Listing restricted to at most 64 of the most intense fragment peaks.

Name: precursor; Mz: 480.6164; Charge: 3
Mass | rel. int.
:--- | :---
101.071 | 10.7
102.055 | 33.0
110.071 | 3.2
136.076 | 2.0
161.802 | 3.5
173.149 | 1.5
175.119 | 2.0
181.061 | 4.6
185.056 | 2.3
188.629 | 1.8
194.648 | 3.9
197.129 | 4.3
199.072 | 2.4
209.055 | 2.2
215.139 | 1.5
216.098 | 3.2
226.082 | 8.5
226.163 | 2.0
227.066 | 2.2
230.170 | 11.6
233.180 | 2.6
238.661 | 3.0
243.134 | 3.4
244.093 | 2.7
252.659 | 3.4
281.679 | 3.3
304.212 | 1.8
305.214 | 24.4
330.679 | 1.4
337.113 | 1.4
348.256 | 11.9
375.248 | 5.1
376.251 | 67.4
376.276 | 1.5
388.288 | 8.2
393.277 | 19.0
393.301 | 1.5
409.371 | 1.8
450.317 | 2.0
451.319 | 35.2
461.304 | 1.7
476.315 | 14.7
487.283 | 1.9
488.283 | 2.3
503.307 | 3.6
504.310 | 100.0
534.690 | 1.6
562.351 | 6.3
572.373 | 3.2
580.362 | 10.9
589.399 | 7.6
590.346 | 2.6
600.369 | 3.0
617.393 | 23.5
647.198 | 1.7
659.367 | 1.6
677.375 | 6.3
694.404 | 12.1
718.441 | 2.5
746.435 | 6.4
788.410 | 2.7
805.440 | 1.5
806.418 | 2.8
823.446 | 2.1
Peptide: [TMTpro]-AQLENEK[TMTpro], firm
Elemental formula: C50[13C]14H108N12[15N]4O20 | Calculated mass: 1438.8277 Da | Mass error: -0.2 ppm | Share of listed intensity explained: 77% | Bond coverage: 6 of 6 | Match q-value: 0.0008
Peak identities: 101.071: imm. Q | 102.055: imm. E | 215.139: internal LE-28 | 216.098: internal EN-28 | 226.082: internal EN-18 | 226.163: y1^2 | 243.134: internal LE | 244.093: internal EN | 281.679: y2-18^2 | 305.214: tag ion | 348.256: a1 | 376.251: b1 | 451.319: y1 | 476.315: a2 | 487.283: b2-17 | 504.310: b2 | 562.351: y2-18 | 580.362: y2 | 589.399: a3 | 600.369: b3-17 | 617.393: b3 | 677.375: y3-17 | 694.404: y3 | 718.441: a4 | 746.435: b4 | 805.440: y4-18 | 806.418: y4-17 | 823.446: y4

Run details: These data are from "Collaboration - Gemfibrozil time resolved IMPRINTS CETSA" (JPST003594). The sample was taken from Homo sapiens. Experimental condition: strain: PC3; fraction: 7. Cleavage enzyme: trypsin. Spectra were recorded on Q Exactive using HCD fragmentation.